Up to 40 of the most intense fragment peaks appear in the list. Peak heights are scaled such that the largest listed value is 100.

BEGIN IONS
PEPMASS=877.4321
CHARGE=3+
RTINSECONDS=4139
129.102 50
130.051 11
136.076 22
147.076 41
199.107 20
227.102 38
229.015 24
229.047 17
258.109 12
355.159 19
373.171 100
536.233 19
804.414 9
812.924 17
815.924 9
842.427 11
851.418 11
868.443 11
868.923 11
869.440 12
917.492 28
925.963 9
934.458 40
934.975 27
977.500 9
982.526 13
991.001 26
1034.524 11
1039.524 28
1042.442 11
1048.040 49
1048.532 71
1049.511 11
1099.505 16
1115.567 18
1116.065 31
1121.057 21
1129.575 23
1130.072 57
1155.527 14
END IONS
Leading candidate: KTLAGDVHIVRGDFDENLNYPEQ - 90%
Mass error: -1.1 ppm; Matched intensity: 60%; Cleavages seen: 6 of 22; Protein match: Vacuolar protein sorting-associated protein 29 (VPS29, Q9UBQ0); Species: Homo sapiens; Precursor neutral mass: 2629.274 Da; Order taken from the database: K1-D15, E16-N17, P21-E22
Peak assignments:
y1-NH3	130.05
imm. Y	136.08
y1	147.08
internal PE-CO	199.11
internal PE	227.10
y2-H2O	258.11
y3-H2O	355.16
y3	373.17
y4	536.23
b15-NH3^2	804.41
b15^2	812.92
b16-H2O^2	868.44
b16-NH3^2	868.92
b17-NH3^2	925.96
b17^2	934.46
b18^2	991.00
b19-NH3^2	1039.52
b19^2	1048.04
b20-NH3^2	1121.06
b20^2	1129.58
b20^2 13C	1130.07

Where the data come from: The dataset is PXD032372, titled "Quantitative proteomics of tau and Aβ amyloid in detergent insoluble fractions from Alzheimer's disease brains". Sample species: Homo sapiens. 1% sarkosyl extraction of frontal cortex, 100,000g pellet, trypsin or Lys-N digestion, stable isotope labelled standards, label-free LC-MS/MS on Orbitrap. Sample details: material: frontal cortex; clinical group: Alzheimer's disease. The digestion used Lys-N. Instrument used: Orbitrap Eclipse. Fragmentation used: HCD.